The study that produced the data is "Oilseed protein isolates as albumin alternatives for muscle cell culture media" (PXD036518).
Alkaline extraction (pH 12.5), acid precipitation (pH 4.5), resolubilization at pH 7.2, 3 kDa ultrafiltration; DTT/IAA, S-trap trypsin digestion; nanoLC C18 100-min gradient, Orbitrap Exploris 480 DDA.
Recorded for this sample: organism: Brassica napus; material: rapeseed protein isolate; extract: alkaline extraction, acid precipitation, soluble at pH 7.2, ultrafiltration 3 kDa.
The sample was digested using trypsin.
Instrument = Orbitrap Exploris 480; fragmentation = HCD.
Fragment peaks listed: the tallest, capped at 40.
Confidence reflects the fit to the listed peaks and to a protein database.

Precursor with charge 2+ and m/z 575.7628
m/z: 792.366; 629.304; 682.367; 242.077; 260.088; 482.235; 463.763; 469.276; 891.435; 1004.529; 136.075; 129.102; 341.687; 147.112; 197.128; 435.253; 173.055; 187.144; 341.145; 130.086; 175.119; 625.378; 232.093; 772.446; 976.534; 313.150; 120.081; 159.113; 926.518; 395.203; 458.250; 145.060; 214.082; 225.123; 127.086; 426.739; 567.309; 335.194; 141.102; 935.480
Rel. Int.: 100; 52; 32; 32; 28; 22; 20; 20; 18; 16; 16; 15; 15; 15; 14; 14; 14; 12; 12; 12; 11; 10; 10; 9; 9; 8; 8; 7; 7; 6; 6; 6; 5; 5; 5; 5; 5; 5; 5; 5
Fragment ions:
792.37 → y6+
629.30 → y5+
242.08 → b3-H2O+
260.09 → b3+
482.24 → y4+
891.44 → y7+
136.08 → immonium Y
173.06 → b2+
341.15 → b4-H2O+
175.12 → y1+
232.09 → a3+
120.08 → immonium F
395.20 → y3+
145.06 → a2+
Putative peptide: DGSVYFSGYR [confident, 99%]
Chemical formula: C52H71N13O17; Calculated mass: 1149.5091 Da; Explained intensity: 54%; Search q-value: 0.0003; Precursor neutral mass: 1149.511 Da; Residues the ladder does not order: D1-G2, G8-Y9